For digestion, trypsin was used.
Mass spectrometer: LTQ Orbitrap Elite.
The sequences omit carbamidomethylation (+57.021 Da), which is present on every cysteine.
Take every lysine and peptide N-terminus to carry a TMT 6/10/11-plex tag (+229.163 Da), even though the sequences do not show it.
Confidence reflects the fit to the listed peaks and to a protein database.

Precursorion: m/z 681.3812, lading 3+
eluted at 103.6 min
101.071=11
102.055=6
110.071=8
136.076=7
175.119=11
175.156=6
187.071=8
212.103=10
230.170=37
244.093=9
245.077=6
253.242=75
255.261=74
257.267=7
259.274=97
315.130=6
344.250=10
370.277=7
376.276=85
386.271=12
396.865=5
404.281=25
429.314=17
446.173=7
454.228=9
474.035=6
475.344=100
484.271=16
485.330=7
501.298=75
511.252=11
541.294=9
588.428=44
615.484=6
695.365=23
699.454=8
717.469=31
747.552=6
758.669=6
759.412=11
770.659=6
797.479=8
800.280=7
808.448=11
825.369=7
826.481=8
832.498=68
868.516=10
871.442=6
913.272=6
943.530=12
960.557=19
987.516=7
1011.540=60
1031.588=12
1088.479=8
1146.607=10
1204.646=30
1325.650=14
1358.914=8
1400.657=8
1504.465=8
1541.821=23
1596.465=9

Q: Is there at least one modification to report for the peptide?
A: Affirmative: deamidation on N2.

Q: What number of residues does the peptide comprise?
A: Number of residues: 15.

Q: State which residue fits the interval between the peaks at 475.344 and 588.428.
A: Gap 113.084: leucine or isoleucine (L/I), residue mass 113.084.

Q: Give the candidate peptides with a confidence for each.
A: RN(+0.98)GPGLADAQDEIVK
Confidence: 99%
Not ruled out: -

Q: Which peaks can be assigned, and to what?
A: imm(Q) (101.071); imm(E) (102.055); int AD (187.071); int GPG (212.103); cleaved tag (230.170); int QD (244.093); int DE (245.077); int DAQ (315.130); y1 (376.276); b1 (386.271); int PGLAD (454.228); y2 (475.344); b2-17 (484.271); b2 (501.298); b3-17 (541.294); y3 (588.428); b5-17 (695.365); y4-18 (699.454); y4 (717.469); b6-17 (808.448); y5 (832.498); y6-17 (943.530); y6 (960.557); b8 (1011.540); y7 (1031.588)

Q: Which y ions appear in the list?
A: y1, y2, y3, y4, y5, y6 and y7.

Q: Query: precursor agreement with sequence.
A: Expected m/z 681.3809; deviation +0.4 ppm.